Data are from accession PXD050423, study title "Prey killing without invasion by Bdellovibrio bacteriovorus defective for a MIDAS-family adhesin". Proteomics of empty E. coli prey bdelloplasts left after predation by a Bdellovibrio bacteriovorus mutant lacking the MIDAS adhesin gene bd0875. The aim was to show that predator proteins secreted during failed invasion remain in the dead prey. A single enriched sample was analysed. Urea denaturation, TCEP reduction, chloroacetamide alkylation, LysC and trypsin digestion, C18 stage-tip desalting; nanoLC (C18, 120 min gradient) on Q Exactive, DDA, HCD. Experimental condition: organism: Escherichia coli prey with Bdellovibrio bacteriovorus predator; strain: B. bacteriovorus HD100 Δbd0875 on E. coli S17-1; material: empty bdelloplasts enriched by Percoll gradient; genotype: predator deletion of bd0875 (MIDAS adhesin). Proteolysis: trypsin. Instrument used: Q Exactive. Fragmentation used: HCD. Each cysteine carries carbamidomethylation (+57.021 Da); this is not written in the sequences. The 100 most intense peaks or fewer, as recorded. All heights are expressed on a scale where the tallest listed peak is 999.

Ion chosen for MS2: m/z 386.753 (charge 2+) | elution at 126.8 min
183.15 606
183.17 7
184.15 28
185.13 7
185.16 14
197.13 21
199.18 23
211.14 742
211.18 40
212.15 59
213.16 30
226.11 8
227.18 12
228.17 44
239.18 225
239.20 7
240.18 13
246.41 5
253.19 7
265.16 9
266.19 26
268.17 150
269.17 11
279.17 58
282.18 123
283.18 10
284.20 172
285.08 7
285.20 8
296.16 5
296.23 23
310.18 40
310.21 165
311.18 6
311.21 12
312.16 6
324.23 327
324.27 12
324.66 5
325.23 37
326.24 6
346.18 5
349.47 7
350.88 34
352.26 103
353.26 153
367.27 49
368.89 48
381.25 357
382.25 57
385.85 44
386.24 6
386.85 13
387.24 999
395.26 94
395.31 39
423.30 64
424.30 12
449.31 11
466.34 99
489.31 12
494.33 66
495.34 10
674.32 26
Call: VLPAIIF [85%]
Modifications: none
Molecular formula: C40H65N7O8
Intensity explained: 19%
Backbone bonds with an ion: 4 of 6
Peptide ends: one end was not made by the enzyme
Explained peaks:
185.16: a(2)
213.16: b(2)
279.17: y(2)
310.21: b(3)
311.21: b(3) 13C
353.26: a(4)
381.25: b(4)
382.25: b(4) 13C
466.34: a(5)
494.33: b(5)
495.34: b(5) 13C